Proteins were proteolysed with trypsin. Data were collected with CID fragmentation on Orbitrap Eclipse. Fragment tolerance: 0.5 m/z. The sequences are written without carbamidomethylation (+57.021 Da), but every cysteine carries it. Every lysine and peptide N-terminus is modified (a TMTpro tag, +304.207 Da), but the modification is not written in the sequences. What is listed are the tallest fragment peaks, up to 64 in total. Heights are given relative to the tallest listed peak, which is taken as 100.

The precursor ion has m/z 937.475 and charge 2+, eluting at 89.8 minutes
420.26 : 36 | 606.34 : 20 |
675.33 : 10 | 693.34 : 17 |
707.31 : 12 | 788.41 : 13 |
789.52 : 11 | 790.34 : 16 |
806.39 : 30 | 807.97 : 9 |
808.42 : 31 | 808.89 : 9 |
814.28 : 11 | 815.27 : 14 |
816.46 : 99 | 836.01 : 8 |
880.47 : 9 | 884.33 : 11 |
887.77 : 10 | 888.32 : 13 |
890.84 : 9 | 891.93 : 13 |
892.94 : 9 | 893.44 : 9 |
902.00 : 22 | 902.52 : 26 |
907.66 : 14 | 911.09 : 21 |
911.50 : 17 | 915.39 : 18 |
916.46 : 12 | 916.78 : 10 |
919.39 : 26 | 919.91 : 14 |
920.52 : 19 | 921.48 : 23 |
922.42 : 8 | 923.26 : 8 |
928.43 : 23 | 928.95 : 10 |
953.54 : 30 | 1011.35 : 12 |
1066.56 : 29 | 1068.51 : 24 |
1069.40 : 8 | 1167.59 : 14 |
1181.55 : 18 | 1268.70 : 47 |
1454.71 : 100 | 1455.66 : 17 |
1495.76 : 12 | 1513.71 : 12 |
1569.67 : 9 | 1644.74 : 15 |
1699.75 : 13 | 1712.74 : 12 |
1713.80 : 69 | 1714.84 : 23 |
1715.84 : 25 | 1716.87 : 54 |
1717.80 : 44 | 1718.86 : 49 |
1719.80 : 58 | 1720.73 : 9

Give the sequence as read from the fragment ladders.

Charge 2+ and m/z 937.475 put the neutral mass of the precursor at 1872.935 Da.

y series read C-terminus first; origin at water plus a proton (19.018):
y? 707.31: +688.29 = a stretch that the mass alone does not identify
y? 808.42: +101.11 = T
y? 921.48: +113.06 = L/I
y? 1068.51: +147.03 = F
y? 1181.55: +113.04 = L/I
y? 1268.70: +87.15 = S
y? 1454.71: +186.01 = a mass that would fit W, or A + D, or E + G, or S + V
MH+ - last y ion: 419.23 = D with the terminal +304.21

b series, read from the N-terminus, starting from a proton (1.007):
b1 420.26: +419.25 = D with the terminal +304.21
b? 606.34: +186.08 = a mass that would fit W, or A + D, or E + G, or S + V
b? 693.34: +87.00 = S
b? 806.39: +113.05 = L/I
b? 953.54: +147.15 = F
b? 1066.56: +113.02 = L/I
b? 1167.59: +101.03 = T
b? 1513.71: +346.12 = a mass that would fit C(+57.02) + W
b? 1699.75: +186.04 = W
Gap from the last b ion to MH+ - H2O: 156.18 = R

Combined: D(186.08 Da)SLFLT(346.12 Da)WR. These steps give only the mass of each gap. Each L may be isoleucine.

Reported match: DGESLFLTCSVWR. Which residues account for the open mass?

The gap of 186.08 is GE, calculated 186.064.
The gap of 346.12 is C[+57.0215]SV, calculated 346.131.
Peptide mass: 1872.936 Da (calculated).

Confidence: high, 99%
Peak assignments: {"y5": 707.31, "y6": 808.42, "y7": 921.48, "y8": 1068.51, "y9": 1181.55, "y10": 1268.70, "y12": 1454.71, "b1": 420.26, "b3": 606.34, "b4": 693.34, "b5": 806.39, "b6": 953.54, "b7": 1066.56, "b8": 1167.59, "b11": 1513.71, "b12": 1699.75, "y6-H2O": 790.34, "b4-H2O": 675.33, "b5-H2O": 788.41, "b11-H2O": 1495.76, "p-H2O²⁺": 928.43, "y7 M+1": 922.42, "y8 M+1": 1069.40, "y12 M+1": 1455.66}